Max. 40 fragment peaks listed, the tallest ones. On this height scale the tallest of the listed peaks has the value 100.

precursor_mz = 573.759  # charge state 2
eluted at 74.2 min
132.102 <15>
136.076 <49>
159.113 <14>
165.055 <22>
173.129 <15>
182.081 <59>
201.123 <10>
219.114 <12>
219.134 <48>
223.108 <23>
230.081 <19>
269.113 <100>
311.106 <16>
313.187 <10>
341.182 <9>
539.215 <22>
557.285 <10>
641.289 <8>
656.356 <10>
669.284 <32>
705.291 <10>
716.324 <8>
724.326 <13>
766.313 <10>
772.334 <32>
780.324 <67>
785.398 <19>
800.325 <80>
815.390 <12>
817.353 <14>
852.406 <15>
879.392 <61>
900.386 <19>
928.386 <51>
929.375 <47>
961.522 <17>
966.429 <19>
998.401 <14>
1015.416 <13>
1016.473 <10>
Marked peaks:
132.102: y1 +L
219.134: y2 +S
852.406: y7
669.284: b5
800.325: b6 +M
928.386: b7 +Q
1015.416: b8 +S
201.123: y2-H2O
966.429: y8-NH3
641.289: a5
772.334: a6
900.386: a7
136.076: immonium Y
Match: YMRSMMQSL
Match confidence: 99%
PTMs: none
Formula: C47H79N13O14S3
Explained intensity: 38%
Backbone bonds with an ion: 5 of 8
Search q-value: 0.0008
Neutral mass: 1145.503 Da
Stretches of unproven order: Y1-M2, R3-M5

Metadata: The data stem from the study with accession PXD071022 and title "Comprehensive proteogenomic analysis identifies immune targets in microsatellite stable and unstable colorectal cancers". The sample material stems from Homo sapiens. Conditions of this sample: material: primary tumor tissue (colon); clinical group: colorectal adenocarcinoma; extract: HLA class I peptides (W6/32 immunoprecipitation). The peptides under study were measured in the absence of a protease digestion step. Recorded on Orbitrap Ascend.